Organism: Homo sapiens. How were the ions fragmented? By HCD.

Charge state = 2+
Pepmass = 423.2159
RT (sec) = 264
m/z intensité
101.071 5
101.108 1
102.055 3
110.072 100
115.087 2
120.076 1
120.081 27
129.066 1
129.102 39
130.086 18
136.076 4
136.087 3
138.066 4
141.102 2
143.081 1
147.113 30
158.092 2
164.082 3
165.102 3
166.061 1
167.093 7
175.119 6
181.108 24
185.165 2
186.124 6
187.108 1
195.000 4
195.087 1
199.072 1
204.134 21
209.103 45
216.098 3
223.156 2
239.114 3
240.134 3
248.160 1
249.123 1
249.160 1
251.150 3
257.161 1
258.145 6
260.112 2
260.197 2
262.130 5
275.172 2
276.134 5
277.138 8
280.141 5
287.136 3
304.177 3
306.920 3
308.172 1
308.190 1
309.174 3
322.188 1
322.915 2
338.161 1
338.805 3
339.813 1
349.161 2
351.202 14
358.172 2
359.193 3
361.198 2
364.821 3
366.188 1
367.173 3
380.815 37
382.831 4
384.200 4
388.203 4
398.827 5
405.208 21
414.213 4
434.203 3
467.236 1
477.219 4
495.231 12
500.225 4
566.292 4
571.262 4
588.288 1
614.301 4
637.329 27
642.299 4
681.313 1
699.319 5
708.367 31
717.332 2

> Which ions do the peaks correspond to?
147.113 (y1) | 204.134 (y2) | 351.202 (y3) | 240.134 (y4^2+) | 566.292 (y5) | 637.329 (y6) | 708.367 (y7) | 209.103 (b2) | 280.141 (b3) | 367.173 (b4) | 495.231 (b5) | 642.299 (b6) | 699.319 (b7) | 129.102 (y1-H2O) | 130.086 (y1-NH3) | 186.124 (y2-H2O) | 187.108 (y2-NH3) | 262.130 (b3-H2O) | 349.161 (b4-H2O) | 477.219 (b5-H2O) | 239.114 (b5-H2O^2+) | 681.313 (b7-H2O) | 181.108 (a2) | 467.236 (a5) | 614.301 (a6) | 414.213 (parent-H2O^2+) | 115.087 (AA-CO internal) | 143.081 (AA internal) | 216.098 (SQ internal) | 276.134 (QF internal) | 287.136 (ASQ internal) | 358.172 (AASQ internal) | 434.203 (ASQF internal) | 101.071 (imm. Q) | 101.108 (imm. K) | 110.072 (imm. H) | 120.081 (imm. F)

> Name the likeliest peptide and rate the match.
HAASQFGK
Probability correct: 99%

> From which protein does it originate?
Suprabasin (SBSN, Q6UWP8), residues 356 to 363.

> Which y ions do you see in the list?
y1, y2, y3, y4, y5, y6 and y7.